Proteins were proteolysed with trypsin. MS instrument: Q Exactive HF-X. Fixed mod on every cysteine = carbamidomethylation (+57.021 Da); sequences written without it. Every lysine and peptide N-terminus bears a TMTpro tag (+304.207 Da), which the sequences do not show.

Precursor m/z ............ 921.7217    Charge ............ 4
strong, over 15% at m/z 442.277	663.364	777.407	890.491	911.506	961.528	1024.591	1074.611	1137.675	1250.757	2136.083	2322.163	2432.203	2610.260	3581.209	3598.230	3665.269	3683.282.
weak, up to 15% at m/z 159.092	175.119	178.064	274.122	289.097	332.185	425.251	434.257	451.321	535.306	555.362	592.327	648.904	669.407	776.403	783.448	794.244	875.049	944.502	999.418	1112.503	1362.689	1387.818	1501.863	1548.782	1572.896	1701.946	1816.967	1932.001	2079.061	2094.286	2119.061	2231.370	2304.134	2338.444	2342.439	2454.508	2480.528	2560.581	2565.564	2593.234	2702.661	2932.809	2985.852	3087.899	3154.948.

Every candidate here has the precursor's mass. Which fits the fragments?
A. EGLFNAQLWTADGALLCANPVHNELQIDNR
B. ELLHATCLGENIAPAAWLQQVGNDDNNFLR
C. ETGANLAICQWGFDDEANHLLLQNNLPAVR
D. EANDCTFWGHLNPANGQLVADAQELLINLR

Option C.

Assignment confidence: 99%
Fragment ions: 159.092 (W immonium), 175.119 (y(1)), 274.122 (IC internal), 289.097 (CQ internal), 425.251 (y(4)-NH3), 434.257 (b(1)), 442.277 (y(4)), 535.306 (b(2)), 555.362 (y(5)), 592.327 (b(3)), 663.364 (b(4)), 669.407 (y(6)), 777.407 (b(5)), 783.448 (y(7)), 890.491 (b(6)), 911.506 (y(8)), 944.502 (b(7)-NH3), 961.528 (b(7)), 1024.591 (y(9)), 1074.611 (b(8)), 1137.675 (y(10)), 1250.757 (y(11)), 1387.818 (y(12)), 1501.863 (y(13)), 1548.782 (b(11)), 1572.896 (y(14)), 1701.946 (y(15)), 1816.967 (y(16)), 1932.001 (y(17)), 2079.061 (y(18)), 2119.061 (y(19)-NH3), 2136.083 (y(19)), 2322.163 (y(20)), 2432.203 (y(21)-H2O), 2593.234 (y(22)-NH3), 2610.260 (y(22))